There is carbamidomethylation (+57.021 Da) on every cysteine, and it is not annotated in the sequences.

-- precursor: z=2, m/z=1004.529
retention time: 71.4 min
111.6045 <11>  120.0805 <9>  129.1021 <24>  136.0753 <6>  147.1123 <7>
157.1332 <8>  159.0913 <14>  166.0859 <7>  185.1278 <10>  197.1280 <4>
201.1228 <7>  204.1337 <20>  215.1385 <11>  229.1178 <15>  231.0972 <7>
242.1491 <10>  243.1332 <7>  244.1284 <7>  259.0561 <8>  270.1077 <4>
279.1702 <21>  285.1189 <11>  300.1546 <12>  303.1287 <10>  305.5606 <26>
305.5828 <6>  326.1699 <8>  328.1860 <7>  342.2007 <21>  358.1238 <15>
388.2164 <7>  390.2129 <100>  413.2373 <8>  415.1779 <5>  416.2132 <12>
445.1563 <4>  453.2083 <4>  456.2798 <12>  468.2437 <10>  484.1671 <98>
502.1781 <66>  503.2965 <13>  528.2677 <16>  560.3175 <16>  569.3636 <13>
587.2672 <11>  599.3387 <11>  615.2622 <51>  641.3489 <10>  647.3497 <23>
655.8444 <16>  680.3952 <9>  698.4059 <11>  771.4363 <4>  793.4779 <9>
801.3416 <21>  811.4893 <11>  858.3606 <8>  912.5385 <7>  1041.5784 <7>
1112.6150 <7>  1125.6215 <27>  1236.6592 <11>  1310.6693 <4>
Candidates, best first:
1) EIKDIVLTEAESVGSSAIF [99%]
Mods: none; Elemental formula: C89H146N20O32; Theoretical neutral mass: 2007.0412 Da; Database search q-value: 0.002; Species: Mus musculus; Order not shown by the fragments: E1-I2, K3-I5, E11-A17
Annotated peaks:
111.6045 <11> [?]  120.0805 <9> [Imm-F]  129.1021 <24> [?]  136.0753 <6> [?]  147.1123 <7> [?]
157.1332 <8> [?]  159.0913 <14> [?]  166.0859 <7> [y1]  185.1278 <10> [?]  197.1280 <4> [?]
201.1228 <7> [?]  204.1337 <20> [?]  215.1385 <11> [a2]  229.1178 <15> [?]  231.0972 <7> [?]
242.1491 <10> [?]  243.1332 <7> [b2]  244.1284 <7> [?]  259.0561 <8> [?]  270.1077 <4> [?]
279.1702 <21> [y2]  285.1189 <11> [?]  300.1546 <12> [?]  303.1287 <10> [?]  305.5606 <26> [?]
305.5828 <6> [?]  326.1699 <8> [?]  328.1860 <7> [?]  342.2007 <21> [?]  358.1238 <15> [?]
388.2164 <7> [?]  390.2129 <100> [?]  413.2373 <8> [?]  415.1779 <5> [?]  416.2132 <12> [?]
445.1563 <4> [?]  453.2083 <4> [?]  456.2798 <12> [?]  468.2437 <10> [b4-18]  484.1671 <98> [?]
502.1781 <66> [?]  503.2965 <13> [?]  528.2677 <16> [?]  560.3175 <16> [?]  569.3636 <13> [?]
587.2672 <11> [?]  599.3387 <11> [b5]  615.2622 <51> [?]  641.3489 <10> [?]  647.3497 <23> [?]
655.8444 <16> [b12-18^2]  680.3952 <9> [b6-18]  698.4059 <11> [b6]  771.4363 <4> [?]  793.4779 <9> [b7-18]
801.3416 <21> [?]  811.4893 <11> [b7]  858.3606 <8> [?]  912.5385 <7> [b8]  1041.5784 <7> [b9]
1112.6150 <7> [b10]  1125.6215 <27> [?]  1236.6592 <11> [?]  1310.6693 <4> [?]

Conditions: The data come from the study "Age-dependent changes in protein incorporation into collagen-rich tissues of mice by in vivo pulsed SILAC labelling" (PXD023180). Taxon: Mus musculus. Recorded for this sample: treatment: pulsed SILAC heavy lysine diet. The proteins underwent trypsin digestion. Fragmentation mode: HCD.